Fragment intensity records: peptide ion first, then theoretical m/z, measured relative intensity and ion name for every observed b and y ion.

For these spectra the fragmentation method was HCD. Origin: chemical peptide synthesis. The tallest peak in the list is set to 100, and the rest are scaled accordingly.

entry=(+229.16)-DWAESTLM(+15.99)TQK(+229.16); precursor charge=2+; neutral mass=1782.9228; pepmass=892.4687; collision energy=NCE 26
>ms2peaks
345.197/100.0 "b1"
376.276/64.0 "y1"
504.334/41.0 "y2"
531.276/49.0 "b2"
602.314/57.0 "b3"
605.382/47.0 "y3"
720.374/4.0 "y10^2"
731.356/80.0 "b4"
752.417/24.0 "y4"
818.388/32.0 "b5"
865.501/17.0 "y5"
919.436/32.0 "b6"
966.549/16.0 "y6"
1032.520/39.0 "b7"
1053.581/41.0 "y7"
1179.555/16.0 "b8"
1182.624/24.0 "y8"
1253.661/21.0 "y9"
1280.603/9.0 "b9"
1408.662/14.0 "b10"
1439.740/26.0 "y10"
$$$$

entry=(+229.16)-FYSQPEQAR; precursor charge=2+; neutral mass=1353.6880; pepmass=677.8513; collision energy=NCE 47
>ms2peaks
175.119/100.0 "y1"
246.156/15.0 "y2"
374.215/27.0 "y3"
377.239/69.0 "b1"
540.302/56.0 "b2"
600.310/26.0 "y5"
627.334/48.0 "b3"
755.393/37.0 "b4"
815.401/9.0 "y7"
852.445/1.0 "b5"
978.464/8.0 "y8"
981.488/4.0 "b6"
$$$$

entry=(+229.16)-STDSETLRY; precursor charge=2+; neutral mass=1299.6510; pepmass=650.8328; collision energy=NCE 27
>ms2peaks
182.081/7.0 "y1"
317.202/10.0 "b1"
338.182/3.0 "y2"
418.250/3.0 "b2"
451.266/4.0 "y3"
533.277/100.0 "b3"
552.314/27.0 "y4"
560.296/67.0 "b8^2"
620.309/9.0 "b4"
749.352/43.0 "b5"
768.389/89.0 "y6"
850.399/32.0 "b6"
883.416/3.0 "y7"
963.483/13.0 "b7"
984.463/12.0 "y8"
$$$$

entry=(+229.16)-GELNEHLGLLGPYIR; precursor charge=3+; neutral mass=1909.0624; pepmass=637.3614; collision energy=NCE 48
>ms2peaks
175.119/35.0 "y1"
287.192/12.0 "b1"
288.203/5.0 "y2"
416.234/81.0 "b2"
451.266/2.0 "y3"
455.235/27.0 "b6^2"
511.777/3.0 "b7^2"
529.318/48.0 "b3"
540.288/10.0 "b8^2"
548.319/7.0 "y4"
596.830/2.0 "b9^2"
605.341/17.0 "y5"
643.361/100.0 "b4"
718.425/10.0 "y6"
772.404/69.0 "b5"
831.509/4.0 "y7"
888.530/26.0 "y8"
909.463/2.0 "b6"
1001.614/11.0 "y9"
1138.673/1.0 "y10"
$$$$

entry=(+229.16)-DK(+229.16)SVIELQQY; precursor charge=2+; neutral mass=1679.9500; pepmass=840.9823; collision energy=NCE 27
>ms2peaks
182.081/2.0 "y1"
310.140/9.0 "y2"
345.197/5.0 "b1"
438.198/3.0 "y3"
501.323/10.0 "b5^2"
551.282/2.0 "y4"
565.845/34.0 "b6^2"
622.387/36.0 "b7^2"
686.416/89.0 "b8^2"
702.455/2.0 "b2"
750.445/100.0 "b9^2"
789.487/3.0 "b3"
888.555/9.0 "b4"
1001.640/14.0 "b5"
1130.682/20.0 "b6"
1243.766/20.0 "b7"
1336.767/4.0 "y9"
1371.825/21.0 "b8"
$$$$

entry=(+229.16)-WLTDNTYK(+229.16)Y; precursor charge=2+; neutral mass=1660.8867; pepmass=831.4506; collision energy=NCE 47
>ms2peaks
416.250/100.0 "b1"
529.334/33.0 "b2"
539.339/31.0 "y2"
630.381/10.0 "b3"
702.402/13.0 "y3"
745.408/39.0 "b4"
803.450/4.0 "y4"
859.451/15.0 "b5"
917.493/6.0 "y5"
960.499/4.0 "b6"
1133.568/2.0 "y7"
$$$$

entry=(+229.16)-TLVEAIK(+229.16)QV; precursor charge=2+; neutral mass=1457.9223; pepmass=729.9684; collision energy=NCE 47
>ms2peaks
246.145/1.0 "y2"
331.218/100.0 "b1"
444.302/84.0 "b2"
543.370/44.0 "b3"
603.403/24.0 "y3"
607.400/2.0 "b7^2"
671.429/10.0 "b8^2"
672.413/74.0 "b4"
716.487/8.0 "y4"
743.450/47.0 "b5"
787.524/6.0 "y5"
856.534/10.0 "b6"
916.567/5.0 "y6"
1015.635/2.0 "y7"
$$$$

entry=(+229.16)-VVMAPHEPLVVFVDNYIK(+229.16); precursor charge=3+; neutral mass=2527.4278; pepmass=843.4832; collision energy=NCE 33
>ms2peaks
329.239/5.0 "b1"
376.276/35.0 "y1"
428.307/5.0 "b2"
432.752/51.0 "b6^2"
489.360/27.0 "y2"
497.273/100.0 "b7^2"
545.799/44.0 "b8^2"
559.348/12.0 "b3"
602.341/78.0 "b9^2"
630.385/47.0 "b4"
651.876/60.0 "b10^2"
701.410/56.0 "b11^2"
727.437/7.0 "b5"
766.466/29.0 "y4"
768.455/5.0 "y11^2"
774.944/24.0 "b12^2"
824.478/10.0 "b13^2"
864.496/16.0 "b6"
881.493/40.0 "y5"
881.992/9.0 "b14^2"
939.013/8.0 "b15^2"
980.561/26.0 "y6"
993.539/35.0 "b7"
1127.630/34.0 "y7"
1226.698/21.0 "y8"
1325.767/7.0 "y9"
1535.903/10.0 "y11"
$$$$

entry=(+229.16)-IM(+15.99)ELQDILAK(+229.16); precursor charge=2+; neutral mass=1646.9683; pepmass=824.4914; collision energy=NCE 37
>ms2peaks
343.254/85.2 "b1"
376.276/100.0 "y1"
447.313/83.9 "y2"
490.290/12.3 "b2"
560.397/67.9 "y3"
619.332/23.5 "b3"
673.481/87.6 "y4"
732.416/13.6 "b4"
788.508/39.5 "y5"
860.475/7.4 "b5"
916.567/35.8 "y6"
975.502/33.3 "b6"
1029.651/27.1 "y7"
1088.586/14.8 "b7"
1158.693/18.5 "y8"
1201.670/8.6 "b8"
1272.707/6.2 "b9"
1305.729/3.7 "y9"
$$$$

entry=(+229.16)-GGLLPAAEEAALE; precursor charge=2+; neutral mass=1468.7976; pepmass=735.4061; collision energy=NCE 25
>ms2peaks
148.060/17.6 "y1"
261.145/76.5 "y2"
332.182/11.8 "y3"
403.219/5.9 "y4"
457.297/11.8 "b3"
570.381/100.0 "b4"
738.471/41.2 "b6"
809.508/64.7 "b7"
900.431/5.9 "y9"
938.551/35.3 "b8"
1067.593/17.6 "b9"
1138.631/23.5 "b10"
1209.668/47.1 "b11"
$$$$

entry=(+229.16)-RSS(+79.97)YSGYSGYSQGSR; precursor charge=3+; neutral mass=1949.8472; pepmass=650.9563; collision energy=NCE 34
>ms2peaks
175.119/54.0 "y1"
193.639/11.0 "b1^2"
237.155/12.0 "b2^2"
262.151/7.0 "y2"
319.172/25.0 "y3"
320.654/18.0 "b3^2"
349.167/6.0 "y6^2"
445.702/21.0 "b5^2"
447.231/19.0 "y4"
474.213/13.0 "b6^2"
534.263/78.0 "y5"
555.745/20.0 "b7^2"
599.261/8.0 "b8^2"
627.771/9.0 "b9^2"
697.326/23.0 "y6"
709.303/6.0 "b10^2"
754.348/74.0 "y7"
841.380/100.0 "y8"
1004.443/24.0 "y9"
1061.465/59.0 "y10"
1148.497/31.0 "y11"
1311.560/21.0 "y12"
$$$$

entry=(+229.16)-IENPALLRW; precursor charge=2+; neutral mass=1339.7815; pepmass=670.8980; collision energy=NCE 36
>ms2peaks
205.097/6.7 "y1"
343.254/26.7 "b1"
361.198/6.7 "y2"
472.297/40.0 "b2"
474.282/6.7 "y3"
568.853/33.3 "b8^2"
586.340/100.0 "b3"
754.430/83.3 "b5"
755.456/53.3 "y6"
867.514/66.7 "b6"
869.499/40.0 "y7"
980.598/23.3 "b7"
998.542/66.7 "y8"
$$$$